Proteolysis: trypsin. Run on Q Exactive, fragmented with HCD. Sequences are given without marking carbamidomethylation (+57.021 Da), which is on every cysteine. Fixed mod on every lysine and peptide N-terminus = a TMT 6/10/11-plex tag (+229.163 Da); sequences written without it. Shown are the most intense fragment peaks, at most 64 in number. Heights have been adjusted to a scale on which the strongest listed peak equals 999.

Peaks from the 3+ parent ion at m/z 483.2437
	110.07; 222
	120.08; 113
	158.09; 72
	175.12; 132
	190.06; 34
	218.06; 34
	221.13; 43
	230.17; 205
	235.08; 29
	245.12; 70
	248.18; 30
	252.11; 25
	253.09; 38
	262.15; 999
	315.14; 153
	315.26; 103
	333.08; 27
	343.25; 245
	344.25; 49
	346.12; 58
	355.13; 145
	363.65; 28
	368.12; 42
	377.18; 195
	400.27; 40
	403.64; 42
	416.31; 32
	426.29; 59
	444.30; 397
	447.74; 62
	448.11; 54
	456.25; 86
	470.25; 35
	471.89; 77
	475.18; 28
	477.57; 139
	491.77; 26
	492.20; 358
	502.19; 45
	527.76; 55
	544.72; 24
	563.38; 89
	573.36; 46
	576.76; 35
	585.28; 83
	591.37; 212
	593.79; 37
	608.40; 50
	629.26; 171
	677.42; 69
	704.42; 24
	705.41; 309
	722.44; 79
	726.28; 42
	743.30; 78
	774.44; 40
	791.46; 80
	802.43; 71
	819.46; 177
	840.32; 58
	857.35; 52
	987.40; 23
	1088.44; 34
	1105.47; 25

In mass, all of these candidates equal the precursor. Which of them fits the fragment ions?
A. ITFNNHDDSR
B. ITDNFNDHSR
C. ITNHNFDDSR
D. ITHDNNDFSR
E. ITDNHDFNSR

Answer: A, ITFNNHDDSR.

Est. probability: 99%
Explained peaks:
| m/z | ion |
|---|---|
| 110.07 | immonium H |
| 120.08 | immonium F |
| 158.09 | y1-NH3+ |
| 175.12 | y1+ |
| 230.17 | intact tag |
| 245.12 | y2-NH3+ |
| 252.11 | int. NH |
| 253.09 | int. HD |
| 262.15 | y2+ |
| 315.14 | y5++ |
| 315.26 | a1+ |
| 343.25 | b1+ |
| 363.65 | y6-NH3++ |
| 368.12 | int. HDD |
| 377.18 | y3+ |
| 416.31 | a2+ |
| 426.29 | b2-H2O+ |
| 444.30 | b2+ |
| 470.25 | b6-NH3++ |
| 475.18 | y4-NH3+ |
| 477.57 | prec-NH3+++ |
| 492.20 | y4+ |
| 527.76 | b7-NH3++ |
| 544.72 | y9-NH3++ |
| 563.38 | a3+ |
| 573.36 | b3-H2O+ |
| 585.28 | b8-NH3++ |
| 591.37 | b3+ |
| 593.79 | b8++ |
| 629.26 | y5+ |
| 677.42 | a4+ |
| 705.41 | b4+ |
| 726.28 | y6-NH3+ |
| 743.30 | y6+ |
| 791.46 | a5+ |
| 802.43 | b5-NH3+ |
| 819.46 | b5+ |
| 840.32 | y7-NH3+ |
| 857.35 | y7+ |
| 987.40 | y8-NH3+ |
| 1088.44 | y9-NH3+ |
| 1105.47 | y9+ |